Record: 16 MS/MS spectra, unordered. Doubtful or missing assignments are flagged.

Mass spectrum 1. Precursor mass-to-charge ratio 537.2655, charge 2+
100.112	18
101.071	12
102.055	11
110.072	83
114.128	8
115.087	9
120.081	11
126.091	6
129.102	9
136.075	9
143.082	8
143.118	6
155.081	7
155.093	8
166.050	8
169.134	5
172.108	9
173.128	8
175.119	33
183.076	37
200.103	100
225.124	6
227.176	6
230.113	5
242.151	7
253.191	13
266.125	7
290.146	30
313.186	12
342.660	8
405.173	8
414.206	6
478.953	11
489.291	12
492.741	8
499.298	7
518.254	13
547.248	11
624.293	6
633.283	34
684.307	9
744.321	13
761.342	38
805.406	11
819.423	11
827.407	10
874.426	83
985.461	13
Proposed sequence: AQLQDLN[Deamidated]DR [0.99]
Formula: C43H72N14O18; Intensity explained: 56%; Order not fixed by the main ion series: A1-Q2
Peak annotations: 175.119: y1, 290.146: y2, 405.173: y3, 518.254: y4, 633.283: y5, 761.342: y6, 874.426: y7, 200.103: b2, 313.186: b3, 744.321: y6-NH3, 985.461: y8-NH3, 492.741: y8-H2O++, 183.076: b2-NH3, 172.108: a2, 242.151: int. QL, 101.071: immonium Q

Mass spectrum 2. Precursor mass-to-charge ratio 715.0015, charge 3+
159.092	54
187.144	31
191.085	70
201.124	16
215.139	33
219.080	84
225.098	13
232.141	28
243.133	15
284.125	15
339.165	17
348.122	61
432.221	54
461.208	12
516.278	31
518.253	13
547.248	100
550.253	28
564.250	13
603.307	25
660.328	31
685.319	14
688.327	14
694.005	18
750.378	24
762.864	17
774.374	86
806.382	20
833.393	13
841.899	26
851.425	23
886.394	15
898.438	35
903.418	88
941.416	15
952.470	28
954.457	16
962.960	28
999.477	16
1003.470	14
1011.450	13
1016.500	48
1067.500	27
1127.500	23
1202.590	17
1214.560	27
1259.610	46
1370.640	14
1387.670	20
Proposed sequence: M[Oxidation]AELASHQGWLENIDAEGR [0.99]
Formula: C90H139N27O32S; Intensity explained: 77%; Order not fixed by the main ion series: M1-A2, A16-E17, G18-R19
Peak annotations: 232.141: y2, 432.221: y4, 547.248: y5, 660.328: y6, 774.374: y7, 903.418: y8, 1016.500: y9, 1202.590: y10, 1259.610: y11, 1387.670: y12, 762.864: y13++, 806.382: y14++, 841.899: y15++, 898.438: y16++, 962.960: y17++, 219.080: b2, 348.122: b3, 461.208: b4, 941.416: b9, 1127.500: b10, 564.250: b10++, 685.319: b12++, 886.394: y8-NH3, 999.477: y9-NH3, 1370.640: y12-NH3, 833.393: y15-NH3++, 954.457: y17-NH3++, 284.125: b3-CH4SO, 191.085: a2, 215.139: int. EL-CO, 225.098: int. SH, 243.133: int. EL, 159.092: immonium W

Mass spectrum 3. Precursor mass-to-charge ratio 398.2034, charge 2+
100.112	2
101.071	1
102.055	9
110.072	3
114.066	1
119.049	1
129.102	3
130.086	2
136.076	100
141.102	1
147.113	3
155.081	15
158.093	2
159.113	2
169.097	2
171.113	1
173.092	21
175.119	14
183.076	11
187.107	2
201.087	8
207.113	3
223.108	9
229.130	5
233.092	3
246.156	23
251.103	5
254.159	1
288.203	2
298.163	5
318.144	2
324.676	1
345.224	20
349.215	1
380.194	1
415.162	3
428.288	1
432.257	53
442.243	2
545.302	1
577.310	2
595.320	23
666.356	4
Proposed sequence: EAYSVAR [0.99]
Formula: C34H54N10O12; Intensity explained: 87%; Order not fixed by the main ion series: none
Peak annotations: 175.119: y1, 246.156: y2, 345.224: y3, 432.257: y4, 595.320: y5, 298.163: y5++, 666.356: y6, 201.087: b2, 158.093: y1-NH3, 229.130: y2-NH3, 577.310: y5-H2O, 324.676: y6-H2O++, 183.076: b2-H2O, 102.055: a1, 173.092: a2, 159.113: int. SV-CO, 169.097: int. SV-H2O, 171.113: int. VA, 187.107: int. SV, 223.108: int. YS-CO, 233.092: int. YS-H2O, 251.103: int. YS, 136.076: immonium Y

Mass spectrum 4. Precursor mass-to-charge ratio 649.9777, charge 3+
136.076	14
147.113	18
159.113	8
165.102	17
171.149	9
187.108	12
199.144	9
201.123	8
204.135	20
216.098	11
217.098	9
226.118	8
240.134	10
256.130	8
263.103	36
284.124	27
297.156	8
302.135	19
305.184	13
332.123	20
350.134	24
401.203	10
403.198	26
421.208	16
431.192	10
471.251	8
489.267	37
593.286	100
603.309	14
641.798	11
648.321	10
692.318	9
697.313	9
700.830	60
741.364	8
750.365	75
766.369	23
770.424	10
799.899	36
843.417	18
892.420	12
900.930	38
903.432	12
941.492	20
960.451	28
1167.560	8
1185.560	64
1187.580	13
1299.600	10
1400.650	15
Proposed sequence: FN[Deamidated]SVVTNPQGHYNPSTGK [0.99]
Formula: C85H126N24O29; Intensity explained: 83%; Order not fixed by the main ion series: P8-Q9, P14-S15
Peak annotations: 147.113: y1, 204.135: y2, 305.184: y3, 489.267: y5, 603.309: y6, 766.369: y7, 903.432: y8, 960.451: y9, 1185.560: y11, 593.286: y11++, 1299.600: y12, 1400.650: y13, 700.830: y13++, 750.365: y14++, 799.899: y15++, 843.417: y16++, 900.930: y17++, 263.103: b2, 350.134: b3, 187.108: y2-NH3, 471.251: y5-H2O, 1167.560: y11-H2O, 641.798: y12-NH3++, 692.318: y13-NH3++, 741.364: y14-H2O++, 332.123: b3-H2O, 431.192: b4-H2O, 171.149: int. VV-CO, 199.144: int. VV, 201.123: int. VT, 216.098: int. TN, 226.118: int. PQ, 284.124: int. N[Deamidated]SV-H2O, 302.135: int. N[Deamidated]SV, 401.203: int. N[Deamidated]SVV, 136.076: immonium Y

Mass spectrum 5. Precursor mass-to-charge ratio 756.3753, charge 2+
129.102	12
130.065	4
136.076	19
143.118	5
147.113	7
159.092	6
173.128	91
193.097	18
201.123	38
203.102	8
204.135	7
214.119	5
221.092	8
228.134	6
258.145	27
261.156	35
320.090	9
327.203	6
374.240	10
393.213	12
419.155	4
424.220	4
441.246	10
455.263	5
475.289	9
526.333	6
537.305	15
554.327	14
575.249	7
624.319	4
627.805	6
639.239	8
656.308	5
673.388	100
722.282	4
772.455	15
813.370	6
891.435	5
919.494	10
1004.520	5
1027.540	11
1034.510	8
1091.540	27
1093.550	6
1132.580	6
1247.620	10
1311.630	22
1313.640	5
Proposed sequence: TVGYGDM[Oxidation]VPTTIGGK [0.99]
Formula: C65H106N16O23S; Intensity explained: 80%; Order not fixed by the main ion series: T1-V2, P9-T10
Peak annotations: 147.113: y1, 204.135: y2, 261.156: y3, 374.240: y4, 475.289: y5, 673.388: y7, 772.455: y8, 919.494: y9, 1034.510: y10, 1091.540: y11, 627.805: y12++, 1311.630: y13, 656.308: y13++, 201.123: b2, 258.145: b3, 129.102: y1-H2O, 1027.540: y11-CH4SO, 1247.620: y13-CH4SO, 624.319: y13-CH4SO++, 575.249: b6-H2O, 722.282: b7-H2O, 173.128: a2, 193.097: int. GY-CO, 203.102: int. TT, 221.092: int. GY, 228.134: int. IGG, 320.090: int. GDM[Oxidation], 136.076: immonium Y

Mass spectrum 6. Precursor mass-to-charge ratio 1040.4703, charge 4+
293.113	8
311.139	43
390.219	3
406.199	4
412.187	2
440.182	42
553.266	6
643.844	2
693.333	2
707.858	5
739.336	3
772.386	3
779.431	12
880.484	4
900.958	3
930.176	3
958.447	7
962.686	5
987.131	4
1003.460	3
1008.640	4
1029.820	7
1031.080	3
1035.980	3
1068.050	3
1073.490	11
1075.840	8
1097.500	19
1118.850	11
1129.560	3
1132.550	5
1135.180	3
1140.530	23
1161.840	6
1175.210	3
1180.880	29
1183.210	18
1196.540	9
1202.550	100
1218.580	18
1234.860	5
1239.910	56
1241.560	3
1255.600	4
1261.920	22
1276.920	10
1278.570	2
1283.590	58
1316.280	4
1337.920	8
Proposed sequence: FYELGEEAM[Oxidation]EMFREDEGYIKEEERPLPENEFQR with an M+3 precursor [0.45] / FYELGEEAMEM[Oxidation]FREDEGYIKEEERPLPENEFQR with an M+3 precursor [0.40]
The doubt is over which residue is modified.
Peak annotations, taking the likeliest candidate: 693.333: y5, 1129.560: y9, 707.858: y11++, 772.386: y12++, 311.139: b2, 440.182: b3, 553.266: b4, 739.336: b6, 412.187: a3

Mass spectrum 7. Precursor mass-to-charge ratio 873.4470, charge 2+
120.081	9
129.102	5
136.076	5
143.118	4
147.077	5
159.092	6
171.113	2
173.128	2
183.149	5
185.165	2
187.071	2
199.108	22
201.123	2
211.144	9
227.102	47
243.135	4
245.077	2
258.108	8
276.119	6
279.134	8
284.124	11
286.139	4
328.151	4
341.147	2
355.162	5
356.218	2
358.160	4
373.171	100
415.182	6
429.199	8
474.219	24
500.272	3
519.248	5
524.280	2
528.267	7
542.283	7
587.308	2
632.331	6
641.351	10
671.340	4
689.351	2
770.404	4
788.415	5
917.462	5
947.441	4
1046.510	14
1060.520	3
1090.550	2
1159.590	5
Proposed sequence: VADELLFEELLTPEGA [0.99]
Formula: C79H124N16O28; Intensity explained: 82%; Order not fixed by the main ion series: V1-A2, G15-A16
Peak annotations: 147.077: y2, 276.119: y3, 373.171: y4, 474.219: y5, 587.308: y6, 171.113: b2, 286.139: b3, 415.182: b4, 528.267: b5, 641.351: b6, 788.415: b7, 917.462: b8, 1046.510: b9, 1159.590: b10, 258.108: y3-H2O, 355.162: y4-H2O, 770.404: b7-H2O, 143.118: a2, 500.272: a5, 187.071: int. AD, 199.108: int. TP, 227.102: int. PE, 243.135: int. EL, 245.077: int. DE, 284.124: int. PEG, 328.151: int. TPE, 356.218: int. ELL, 358.160: int. DEL, 429.199: int. ADEL, 519.248: int. LFEE, 120.081: immonium F

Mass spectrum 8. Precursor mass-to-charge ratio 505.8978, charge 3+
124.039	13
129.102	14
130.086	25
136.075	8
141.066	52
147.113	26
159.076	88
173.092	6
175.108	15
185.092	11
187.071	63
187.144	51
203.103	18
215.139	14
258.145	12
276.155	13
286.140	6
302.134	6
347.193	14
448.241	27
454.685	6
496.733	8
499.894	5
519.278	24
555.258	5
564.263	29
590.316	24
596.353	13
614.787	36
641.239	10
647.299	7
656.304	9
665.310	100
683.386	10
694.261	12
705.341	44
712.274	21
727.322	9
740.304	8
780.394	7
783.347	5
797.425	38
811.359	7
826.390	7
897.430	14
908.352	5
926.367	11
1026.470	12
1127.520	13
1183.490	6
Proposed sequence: GETTTEAVDAATAEK with a sodium ion in place of a proton (+21.982 Da); the site is not settled [0.90]
Peak annotations: 147.113: y1, 276.155: y2, 347.193: y3, 448.241: y4, 519.278: y5, 590.316: y6, 727.322: y7, 826.390: y8, 897.430: y9, 1026.470: y10, 1127.520: y11, 564.263: y11++, 614.787: y12++, 665.310: y13++, 187.071: b2, 926.367: b9, 129.102: y1-H2O, 130.086: y1-NH3, 258.145: y2-H2O, 555.258: y11-H2O++, 656.304: y13-H2O++, 908.352: b9-H2O, 159.076: a2, 499.894: parent-H2O+++, 173.092: int. AT, 175.108: int. TT-CO, 185.092: int. TT-H2O, 203.103: int. TT, 302.134: int. TEA

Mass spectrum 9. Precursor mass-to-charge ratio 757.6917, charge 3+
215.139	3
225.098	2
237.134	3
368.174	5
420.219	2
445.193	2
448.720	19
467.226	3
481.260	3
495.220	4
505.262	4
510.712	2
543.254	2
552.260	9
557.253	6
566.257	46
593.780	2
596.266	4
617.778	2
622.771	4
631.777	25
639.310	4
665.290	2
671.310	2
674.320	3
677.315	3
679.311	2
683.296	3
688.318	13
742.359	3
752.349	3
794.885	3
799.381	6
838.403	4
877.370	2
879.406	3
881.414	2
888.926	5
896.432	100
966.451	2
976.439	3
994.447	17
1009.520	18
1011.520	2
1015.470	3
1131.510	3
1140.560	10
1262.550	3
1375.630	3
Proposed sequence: LEN[Deamidated]HTSPDVHMLPGGGAHGSTR [0.85] / other [0.15]
Formula: C94H147N31O33S; Intensity explained: 90%; Order not fixed by the main ion series: L1-H4, P7-V9, G15-H18, G19-R22
Peak annotations: 420.219: y4, 742.359: y8, 799.381: y9, 896.432: y10, 448.720: y10++, 1009.520: y11, 505.262: y11++, 1140.560: y12, 639.310: y13++, 794.885: y16++, 838.403: y17++, 888.926: y18++, 495.220: b4, 596.266: b5, 683.296: b6, 994.447: b9, 1131.510: b10, 566.257: b10++, 1262.550: b11, 631.777: b11++, 1375.630: b12, 688.318: b12++, 879.406: y10-NH3, 665.290: b6-H2O, 877.370: b8-H2O, 976.439: b9-H2O, 557.253: b10-H2O++, 622.771: b11-H2O++, 679.311: b12-H2O++, 215.139: a2, 467.226: a4, 966.451: a9, 237.134: int. VH, 368.174: int. VHM, 481.260: int. VHML

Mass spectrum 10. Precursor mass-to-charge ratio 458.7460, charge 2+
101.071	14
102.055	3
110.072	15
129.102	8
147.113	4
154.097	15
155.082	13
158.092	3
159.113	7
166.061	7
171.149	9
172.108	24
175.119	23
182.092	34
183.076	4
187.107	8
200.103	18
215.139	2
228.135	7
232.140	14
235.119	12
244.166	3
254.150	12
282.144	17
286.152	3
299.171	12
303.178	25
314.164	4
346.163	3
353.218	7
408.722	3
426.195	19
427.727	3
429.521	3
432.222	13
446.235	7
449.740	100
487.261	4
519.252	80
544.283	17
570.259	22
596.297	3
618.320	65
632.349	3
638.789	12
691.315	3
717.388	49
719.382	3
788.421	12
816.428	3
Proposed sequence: QAVVSEQR [0.99]
Formula: C37H65N13O14; Intensity explained: 68%; Order not fixed by the main ion series: none
Peak annotations: 175.119: y1, 303.178: y2, 432.222: y3, 519.252: y4, 618.320: y5, 717.388: y6, 788.421: y7, 200.103: b2, 299.171: b3, 158.092: y1-NH3, 286.152: y2-NH3, 182.092: b2-H2O, 183.076: b2-NH3, 282.144: b3-NH3, 101.071: a1, 172.108: a2, 449.740: parent-H2O++, 159.113: int. VS-CO, 187.107: int. VS, 102.055: immonium E

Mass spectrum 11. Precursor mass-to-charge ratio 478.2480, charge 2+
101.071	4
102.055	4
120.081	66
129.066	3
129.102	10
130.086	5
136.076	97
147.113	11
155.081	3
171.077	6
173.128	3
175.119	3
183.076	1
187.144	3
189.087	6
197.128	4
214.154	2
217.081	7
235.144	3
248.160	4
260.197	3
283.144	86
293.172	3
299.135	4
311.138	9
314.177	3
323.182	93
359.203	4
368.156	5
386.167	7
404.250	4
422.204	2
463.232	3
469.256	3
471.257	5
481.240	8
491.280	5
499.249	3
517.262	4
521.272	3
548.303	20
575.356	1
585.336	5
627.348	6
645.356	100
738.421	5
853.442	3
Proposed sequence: FYPGSGSIK [0.99]
Formula: C45H66N10O13; Intensity explained: 83%; Order not fixed by the main ion series: F1-Y2, G6-S7
Peak annotations: 147.113: y1, 260.197: y2, 404.250: y4, 491.280: y5, 548.303: y6, 645.356: y7, 323.182: y7++, 311.138: b2, 129.102: y1-H2O, 130.086: y1-NH3, 627.348: y7-H2O, 314.177: y7-H2O++, 283.144: a2, 155.081: int. PG, 299.135: int. PGSG, 386.167: int. PGSGS, 499.249: int. PGSGSI, 120.081: immonium F, 136.076: immonium Y

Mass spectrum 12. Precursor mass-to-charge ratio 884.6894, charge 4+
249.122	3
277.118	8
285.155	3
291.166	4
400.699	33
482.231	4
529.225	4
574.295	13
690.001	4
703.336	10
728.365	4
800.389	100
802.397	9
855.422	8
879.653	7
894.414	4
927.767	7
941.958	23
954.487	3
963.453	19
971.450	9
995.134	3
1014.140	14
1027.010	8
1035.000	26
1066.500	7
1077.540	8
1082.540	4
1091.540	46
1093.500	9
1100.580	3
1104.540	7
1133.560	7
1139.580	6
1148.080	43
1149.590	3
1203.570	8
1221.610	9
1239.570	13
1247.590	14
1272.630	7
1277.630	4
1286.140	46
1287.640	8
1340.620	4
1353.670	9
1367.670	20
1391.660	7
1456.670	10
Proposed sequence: EEERPLPEN[Deamidated]EFQRQVWLLFEYPESSGPAR with an M+2 precursor [0.40] / EEERPLPENEFQ[Deamidated]RQVWLLFEYPESSGPAR with an M+2 precursor [0.25] / EEERPLPENEFQRQ[Deamidated]VWLLFEYPESSGPAR with an M+2 precursor [0.25]
Peak annotations, taking the likeliest candidate: 574.295: y6, 703.336: y7, 800.389: y8, 400.699: y8++, 963.453: y9, 482.231: y9++, 1239.570: y11, 1277.630: y21++, 941.958: b15++, 1035.000: b16++, 1091.540: b17++, 1148.080: b18++, 1221.610: b19++, 1286.140: b20++, 1367.670: b21++, 1082.540: b17-H2O++, 1139.580: b18-NH3++, 277.118: int. EF

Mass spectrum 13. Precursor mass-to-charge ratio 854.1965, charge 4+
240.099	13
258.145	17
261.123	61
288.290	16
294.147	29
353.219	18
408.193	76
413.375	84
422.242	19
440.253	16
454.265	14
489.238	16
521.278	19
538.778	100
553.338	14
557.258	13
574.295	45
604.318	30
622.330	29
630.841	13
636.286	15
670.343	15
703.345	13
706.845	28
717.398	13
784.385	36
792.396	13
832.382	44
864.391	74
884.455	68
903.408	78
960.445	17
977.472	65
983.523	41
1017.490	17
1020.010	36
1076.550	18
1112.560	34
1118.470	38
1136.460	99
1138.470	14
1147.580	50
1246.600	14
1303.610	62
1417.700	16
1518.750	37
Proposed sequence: NIM[Oxidation]NFIDIVAIIPYFITLGTEIAEQEGNQK with an M+3 precursor [0.90]
Formula: C155H244N36O48S; Intensity explained: 36%; Order not fixed by the main ion series: N1-F5, I6-D7, I11-L18, T20-I22, Q25-K30
Peak annotations: 703.345: y6, 832.382: y7, 903.408: y8, 1246.600: y11, 1303.610: y12, 636.286: b5, 864.391: b7, 977.472: b8, 1076.550: b9, 1147.580: b10, 258.145: y2-NH3, 557.258: y5-H2O, 960.445: b8-NH3, 408.193: int. PYF, 521.278: int. IPYF

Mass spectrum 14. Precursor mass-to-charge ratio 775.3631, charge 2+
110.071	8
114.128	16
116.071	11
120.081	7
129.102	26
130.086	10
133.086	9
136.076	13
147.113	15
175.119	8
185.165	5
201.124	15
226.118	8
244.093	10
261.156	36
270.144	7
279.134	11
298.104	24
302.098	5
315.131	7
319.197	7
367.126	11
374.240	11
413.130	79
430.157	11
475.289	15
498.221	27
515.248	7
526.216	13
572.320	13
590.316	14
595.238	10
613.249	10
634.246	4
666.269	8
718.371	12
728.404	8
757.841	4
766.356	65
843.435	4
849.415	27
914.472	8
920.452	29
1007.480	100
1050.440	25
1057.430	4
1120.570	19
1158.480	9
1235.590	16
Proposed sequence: QN[Deamidated]ADISAMQDTINK [0.99]
Formula: C62H104N18O26S; Intensity explained: 71%; Order not fixed by the main ion series: Q1-N2
Peak annotations: 147.113: y1, 261.156: y2, 374.240: y3, 475.289: y4, 590.316: y5, 718.371: y6, 849.415: y7, 920.452: y8, 1007.480: y9, 1120.570: y10, 1235.590: y11, 244.093: b2, 315.131: b3, 430.157: b4, 129.102: y1-H2O, 130.086: y1-NH3, 298.104: b3-NH3, 413.130: b4-NH3, 526.216: b5-NH3, 613.249: b6-NH3, 1057.430: b10-H2O, 1158.480: b11-H2O, 766.356: parent-H2O++, 201.124: int. IS, 302.098: int. N[Deamidated]AD

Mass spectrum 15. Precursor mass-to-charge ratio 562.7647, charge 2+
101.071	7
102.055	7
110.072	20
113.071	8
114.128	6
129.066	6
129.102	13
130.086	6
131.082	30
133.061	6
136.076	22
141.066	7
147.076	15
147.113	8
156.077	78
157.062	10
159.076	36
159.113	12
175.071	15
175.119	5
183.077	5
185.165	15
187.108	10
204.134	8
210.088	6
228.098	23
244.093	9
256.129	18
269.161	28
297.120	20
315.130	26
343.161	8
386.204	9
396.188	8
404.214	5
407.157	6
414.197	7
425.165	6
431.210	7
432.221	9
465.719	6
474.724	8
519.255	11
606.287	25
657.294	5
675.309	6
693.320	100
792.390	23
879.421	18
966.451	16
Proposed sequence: ASSSVSSSYLH [0.99]
Formula: C47H73N13O19; Intensity explained: 74%; Order not fixed by the main ion series: A1-S2
Peak annotations: 156.077: y1, 269.161: y2, 432.221: y3, 519.255: y4, 606.287: y5, 693.320: y6, 792.390: y7, 879.421: y8, 966.451: y9, 159.076: b2, 675.309: y6-H2O, 431.210: y8-H2O++, 474.724: y9-H2O++, 141.066: b2-H2O, 228.098: b3-H2O, 315.130: b4-H2O, 414.197: b5-H2O, 131.082: a2, 147.076: int. SS-CO, 157.062: int. SS-H2O, 159.113: int. SV-CO, 175.071: int. SS, 187.108: int. SV, 425.165: int. SSSY, 110.072: immonium H, 136.076: immonium Y

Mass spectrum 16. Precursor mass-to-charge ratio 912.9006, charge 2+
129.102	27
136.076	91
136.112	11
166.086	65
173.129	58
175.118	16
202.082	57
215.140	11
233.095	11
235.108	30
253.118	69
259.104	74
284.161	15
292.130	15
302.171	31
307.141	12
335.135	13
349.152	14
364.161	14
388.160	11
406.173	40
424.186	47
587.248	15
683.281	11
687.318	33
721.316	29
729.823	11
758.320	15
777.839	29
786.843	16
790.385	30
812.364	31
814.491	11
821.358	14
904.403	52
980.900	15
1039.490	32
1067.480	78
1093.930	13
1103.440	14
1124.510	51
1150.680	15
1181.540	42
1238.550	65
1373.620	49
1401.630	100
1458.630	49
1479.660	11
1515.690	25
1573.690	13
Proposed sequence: SNSGPYR[Dimethyl]GGYGGGYGGGSF [0.85] / other [0.15]
Formula: C80H109N23O27; Intensity explained: 75%; Order not fixed by the main ion series: S1-N2, S3-G4, P5-R7, G8-Y10
Peak annotations: 166.086: y1, 253.118: y2, 424.186: y5, 587.248: y6, 758.320: y9, 1479.660: y15, 812.364: y17++, 202.082: b2, 790.385: b7, 1067.480: b10, 1124.510: b11, 1181.540: b12, 1238.550: b13, 1401.630: b14, 1458.630: b15, 729.823: b15++, 786.843: b17++, 235.108: y2-H2O, 292.130: y3-H2O, 349.152: y4-H2O, 406.173: y5-H2O, 683.281: y8-H2O, 721.316: b15-NH3++, 777.839: b17-H2O++, 821.358: b18-H2O++, 1039.490: a10, 1373.620: a14, 259.104: int. NSG, 335.135: int. GGYG, 136.076: immonium Y

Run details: Species sampled: Mus musculus. The enzyme used for digestion was trypsin. The instrument used was Q Exactive.